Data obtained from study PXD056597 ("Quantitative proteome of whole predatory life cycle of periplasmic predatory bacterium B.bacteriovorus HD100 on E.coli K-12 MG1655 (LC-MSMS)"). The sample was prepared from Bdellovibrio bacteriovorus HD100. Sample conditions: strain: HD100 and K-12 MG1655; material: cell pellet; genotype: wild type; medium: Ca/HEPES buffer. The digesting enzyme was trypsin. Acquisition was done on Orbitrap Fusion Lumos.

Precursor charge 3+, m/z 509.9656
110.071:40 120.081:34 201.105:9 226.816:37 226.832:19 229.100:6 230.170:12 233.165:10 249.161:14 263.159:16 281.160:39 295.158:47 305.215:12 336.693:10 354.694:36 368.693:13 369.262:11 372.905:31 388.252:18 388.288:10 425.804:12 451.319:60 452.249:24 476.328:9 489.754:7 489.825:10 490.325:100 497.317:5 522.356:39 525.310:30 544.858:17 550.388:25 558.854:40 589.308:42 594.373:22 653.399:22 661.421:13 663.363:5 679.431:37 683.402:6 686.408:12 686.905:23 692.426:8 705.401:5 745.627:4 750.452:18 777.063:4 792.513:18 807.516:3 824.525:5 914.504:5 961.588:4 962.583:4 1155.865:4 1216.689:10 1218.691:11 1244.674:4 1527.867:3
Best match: [+304.2071]-M[+15.9949]HFIEVK[+304.2071]
Confidence in the match: 0.99
Close rivals: n/a
Mods: a TMTpro tag on the N-terminus, oxidation on M1 and a TMTpro tag on K7; Elemental formula: C58[13C]14H116N12[15N]4O17S; Calculated monoisotopic mass: 1526.8776 Da; Bond coverage: 6 of 6; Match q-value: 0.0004; Order taken from the database: none
Identified fragments: 451.319 y1; 550.388 y2; 679.431 y3; 792.513 y4; 452.249 b1; 589.308 b2; 295.158 b2^2; 368.693 b3^2; 489.754 b5^2; 661.421 y3-H2O; 388.252 y4-NH3^2; 525.310 b2-CH4SO; 914.504 b5-CH4SO; 110.071 H immonium; 120.081 F immonium; 305.215 tag ion